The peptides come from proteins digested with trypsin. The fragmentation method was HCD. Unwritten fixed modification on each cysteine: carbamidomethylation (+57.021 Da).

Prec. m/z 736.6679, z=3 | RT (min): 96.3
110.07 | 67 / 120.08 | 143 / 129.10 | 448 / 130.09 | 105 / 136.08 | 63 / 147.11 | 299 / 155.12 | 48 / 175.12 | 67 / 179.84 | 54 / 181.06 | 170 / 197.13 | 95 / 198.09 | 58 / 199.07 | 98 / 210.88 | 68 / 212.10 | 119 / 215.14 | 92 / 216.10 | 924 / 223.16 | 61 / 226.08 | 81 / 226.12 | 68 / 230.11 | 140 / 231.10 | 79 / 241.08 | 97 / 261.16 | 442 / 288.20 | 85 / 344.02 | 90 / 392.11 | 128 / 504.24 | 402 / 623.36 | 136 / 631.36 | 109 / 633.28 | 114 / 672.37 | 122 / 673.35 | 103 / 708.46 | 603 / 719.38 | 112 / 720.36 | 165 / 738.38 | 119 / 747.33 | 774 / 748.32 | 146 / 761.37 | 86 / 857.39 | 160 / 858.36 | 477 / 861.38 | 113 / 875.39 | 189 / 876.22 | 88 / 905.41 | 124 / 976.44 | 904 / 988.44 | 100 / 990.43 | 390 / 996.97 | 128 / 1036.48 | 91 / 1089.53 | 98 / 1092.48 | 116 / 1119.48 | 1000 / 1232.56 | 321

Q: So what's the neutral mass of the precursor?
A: A neutral mass of 2206.982 Da follows from (m/z − 1.00728) × 3.

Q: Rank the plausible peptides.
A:
* SQCDRLTEELTQNENENK (0.99)

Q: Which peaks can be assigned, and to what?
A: y1-H2O 129.10, y1-NH3 130.09, y1 147.11, internal LT-H2O 197.13, b2-H2O 198.09, b2-NH3 199.07, internal TQ-H2O 212.10, internal LT 215.14, b2 216.10, internal TQ 230.11, internal TE 231.10, y2 261.16, y4 504.24, y5 633.28, y6 747.33, y7-H2O 857.39, y7-NH3 858.36, y7 875.39, y8 976.44, y16-NH3 2+ 988.44, b8 990.43, y9 1089.53, b9 1119.48, b10 1232.56

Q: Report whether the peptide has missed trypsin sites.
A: 1 left uncut: after R5.

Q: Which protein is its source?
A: Centrosomal protein of 128 kDa (CEP128, Q6ZU80), residues 759 to 776.

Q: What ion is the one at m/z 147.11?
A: For m/z 147.11, the assignment is y1: the last residue (K), charge 1+.